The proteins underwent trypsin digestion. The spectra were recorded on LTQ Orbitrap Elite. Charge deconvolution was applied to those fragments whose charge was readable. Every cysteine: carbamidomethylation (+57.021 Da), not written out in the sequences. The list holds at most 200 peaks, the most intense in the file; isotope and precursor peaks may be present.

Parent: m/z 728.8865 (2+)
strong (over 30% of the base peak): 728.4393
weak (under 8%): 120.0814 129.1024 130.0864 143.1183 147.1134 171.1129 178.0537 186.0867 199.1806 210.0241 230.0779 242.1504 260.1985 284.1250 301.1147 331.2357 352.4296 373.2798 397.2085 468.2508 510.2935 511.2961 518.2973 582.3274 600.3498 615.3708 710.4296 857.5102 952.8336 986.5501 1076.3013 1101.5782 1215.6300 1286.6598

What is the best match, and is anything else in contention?
AVANDEELNQLLK, probability 99%

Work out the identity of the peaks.
147.1134 y1; 260.1985 y2; 373.2798 y3; 857.5102 y7; 986.5501 y8; 1101.5782 y9; 1215.6300 y10; 1286.6598 y11; 171.1129 b2; 242.1504 b3; 129.1024 y1-H2O; 130.0864 y1-NH3; 143.1183 a2; 186.0867 internal AN; 230.0779 internal ND; 301.1147 internal AND

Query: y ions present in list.
y1, y2, y3, y7, y8, y9, y10 and y11.

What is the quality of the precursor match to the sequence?
Theoretical m/z 728.8857; mass error +1.0 ppm.